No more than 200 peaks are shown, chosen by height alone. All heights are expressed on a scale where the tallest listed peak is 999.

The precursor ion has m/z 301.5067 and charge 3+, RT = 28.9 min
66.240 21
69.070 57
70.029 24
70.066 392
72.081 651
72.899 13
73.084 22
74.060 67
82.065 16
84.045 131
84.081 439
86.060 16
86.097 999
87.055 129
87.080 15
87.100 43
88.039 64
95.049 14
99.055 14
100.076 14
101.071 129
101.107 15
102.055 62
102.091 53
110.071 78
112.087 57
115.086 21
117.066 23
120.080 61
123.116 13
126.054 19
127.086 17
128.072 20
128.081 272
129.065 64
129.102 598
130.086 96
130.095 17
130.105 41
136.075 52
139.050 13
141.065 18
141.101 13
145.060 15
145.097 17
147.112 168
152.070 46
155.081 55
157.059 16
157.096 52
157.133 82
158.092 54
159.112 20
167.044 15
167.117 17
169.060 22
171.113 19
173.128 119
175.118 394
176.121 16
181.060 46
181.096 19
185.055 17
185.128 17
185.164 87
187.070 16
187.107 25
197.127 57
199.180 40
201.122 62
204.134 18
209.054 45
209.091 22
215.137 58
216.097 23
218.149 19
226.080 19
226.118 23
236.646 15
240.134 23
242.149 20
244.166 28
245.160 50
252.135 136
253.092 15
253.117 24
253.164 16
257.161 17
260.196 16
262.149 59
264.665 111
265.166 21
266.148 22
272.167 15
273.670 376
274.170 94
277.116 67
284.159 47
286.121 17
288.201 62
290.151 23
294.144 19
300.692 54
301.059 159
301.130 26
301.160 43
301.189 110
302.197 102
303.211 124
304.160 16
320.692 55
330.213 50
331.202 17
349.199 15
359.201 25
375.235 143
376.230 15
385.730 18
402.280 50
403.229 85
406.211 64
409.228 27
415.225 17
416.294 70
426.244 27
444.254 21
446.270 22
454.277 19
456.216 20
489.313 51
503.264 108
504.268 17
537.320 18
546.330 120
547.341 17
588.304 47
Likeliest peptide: NELGSVKR
Confidence: confident
Modifications: none | Chemical formula: C37H67N13O13 | Monoisotopic mass: 901.4981 Da | Error: +0.2 ppm | Intensity explained: 43% | Cleavages seen: 6 of 7 | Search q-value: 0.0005 | Source protein: DNA primase small subunit (PRI1, P10363) | Protein's organism: Saccharomyces cerevisiae
Identified fragments:
mz,ion
86.097,Imm-L/I
72.081,Imm-V
84.081,Imm-K-NH3
175.118,y1
273.670,y5++
84.045,Imm-E-H2O
87.055,a1
303.211,y2
546.330,y5
264.665,y5-H2O++
274.170,y5++ M+1
102.055,Imm-E
112.087,Imm-R-NH3
158.092,y1-NH3
489.313,y4
245.160,y4++
402.280,y3
330.213,y6++
87.100,Imm-L/I M+1
216.097,a2
73.084,Imm-V M+1
265.166,y5-H2O++ M+1
226.080,b2-H2O
385.730,y7-H2O++
176.121,y1 M+1
236.646,y4-NH3++
101.107,Imm-K

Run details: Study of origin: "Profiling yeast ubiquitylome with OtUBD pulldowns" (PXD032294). The sample originates from Saccharomyces cerevisiae. Proteolysis: trypsin. What were the spectra measured on? Q Exactive.